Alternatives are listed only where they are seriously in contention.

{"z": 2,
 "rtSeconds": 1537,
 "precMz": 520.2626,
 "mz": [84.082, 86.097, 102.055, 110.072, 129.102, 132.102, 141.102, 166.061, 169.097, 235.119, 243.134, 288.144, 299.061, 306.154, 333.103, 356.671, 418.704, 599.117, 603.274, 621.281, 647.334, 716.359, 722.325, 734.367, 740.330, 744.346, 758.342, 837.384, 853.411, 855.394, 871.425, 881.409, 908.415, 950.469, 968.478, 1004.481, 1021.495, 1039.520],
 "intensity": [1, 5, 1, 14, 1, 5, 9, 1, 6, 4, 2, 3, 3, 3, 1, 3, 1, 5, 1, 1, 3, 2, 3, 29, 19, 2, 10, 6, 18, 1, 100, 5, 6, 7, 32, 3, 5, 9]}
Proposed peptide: APHSRETEL
ID confidence: 99%
Modified residues: none
Molecular formula: C43H70N14O16
Precursor mass error: +1.2 ppm
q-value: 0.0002
Observed mass: 1038.511 Da
Ion assignments:
m/z 132.102: y1+
m/z 647.334: y5+
m/z 734.367: y6+
m/z 871.425: y7+
m/z 968.478: y8+
m/z 169.097: b2+
m/z 306.154: b3+
m/z 908.415: b8+
m/z 243.134: y2-H2O+
m/z 716.359: y6-H2O+
m/z 853.411: y7-H2O+
m/z 950.469: y8-H2O+
m/z 288.144: b3-H2O+
m/z 141.102: a2+
m/z 1039.520: parent+
m/z 235.119: int PH
m/z 86.097: imm(L/I)
m/z 102.055: imm(E)
m/z 110.072: imm(H)

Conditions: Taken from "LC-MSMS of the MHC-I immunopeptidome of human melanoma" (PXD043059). The sample comes from Homo sapiens. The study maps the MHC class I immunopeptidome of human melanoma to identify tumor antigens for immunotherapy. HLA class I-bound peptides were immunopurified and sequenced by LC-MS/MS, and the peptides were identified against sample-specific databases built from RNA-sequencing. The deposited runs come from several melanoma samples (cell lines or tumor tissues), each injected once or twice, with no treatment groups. Sample conditions: extract: MHC class I immunoprecipitated peptides. Protease treatment was omitted before the peptides were measured. Instrument: orbitrap.